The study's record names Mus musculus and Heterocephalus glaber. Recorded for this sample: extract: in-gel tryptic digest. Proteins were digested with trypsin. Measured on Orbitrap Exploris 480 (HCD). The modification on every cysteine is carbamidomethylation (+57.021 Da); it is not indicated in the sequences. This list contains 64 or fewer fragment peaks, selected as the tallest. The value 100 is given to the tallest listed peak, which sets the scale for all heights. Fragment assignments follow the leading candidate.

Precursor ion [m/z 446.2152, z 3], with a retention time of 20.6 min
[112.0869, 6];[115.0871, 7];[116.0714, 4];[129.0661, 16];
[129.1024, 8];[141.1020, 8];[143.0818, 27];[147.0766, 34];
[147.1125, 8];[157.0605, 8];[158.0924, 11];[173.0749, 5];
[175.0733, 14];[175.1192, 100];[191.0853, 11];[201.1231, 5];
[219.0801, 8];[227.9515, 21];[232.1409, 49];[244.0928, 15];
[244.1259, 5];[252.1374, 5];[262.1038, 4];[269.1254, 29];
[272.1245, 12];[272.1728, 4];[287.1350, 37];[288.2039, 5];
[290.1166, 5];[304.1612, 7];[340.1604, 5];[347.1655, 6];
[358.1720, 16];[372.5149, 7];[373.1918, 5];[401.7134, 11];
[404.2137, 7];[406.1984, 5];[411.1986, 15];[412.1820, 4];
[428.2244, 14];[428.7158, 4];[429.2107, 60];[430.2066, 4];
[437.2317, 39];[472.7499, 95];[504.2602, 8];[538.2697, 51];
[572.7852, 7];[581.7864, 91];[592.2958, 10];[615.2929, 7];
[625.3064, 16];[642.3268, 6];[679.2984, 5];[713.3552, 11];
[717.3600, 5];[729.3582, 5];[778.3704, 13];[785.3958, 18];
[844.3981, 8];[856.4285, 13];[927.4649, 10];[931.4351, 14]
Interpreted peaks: y1+ (175.1192), y2+ (232.1409), y3+ (347.1655), y4++ (252.1374), y7++ (401.7134), y8++ (437.2317), y9++ (472.7499), y10++ (538.2697), y11++ (581.7864), y12++ (625.3064), b2+ (175.0733), b3+ (262.1038), y1-NH3+ (158.0924), y7-NH3+ (785.3958), y8-NH3+ (856.4285), y8-H2O++ (428.2244), y8-NH3++ (428.7158), y9-NH3+ (927.4649), y11-H2O++ (572.7852), b2-H2O+ (157.0605), b3-H2O+ (244.0928), a2+ (147.0766), internal AA-CO (115.0871), internal AG (129.0661), internal AA (143.0818), internal SM-CO (191.0853), internal SM (219.0801), internal SMA (290.1166), Imm-R-NH3 (112.0869)
Putative peptide: SSSMAAGLERN[Deamidated]GR - confident
Formula: C51H89N19O21S
Monoisotopic mass: 1335.6201 Da
Mass error: +2.7 ppm
Matched intensity: 65%
Cleavages seen: 10 of 12
Observed mass: 1335.624 Da
Order not fixed by the main ion series: G7-E9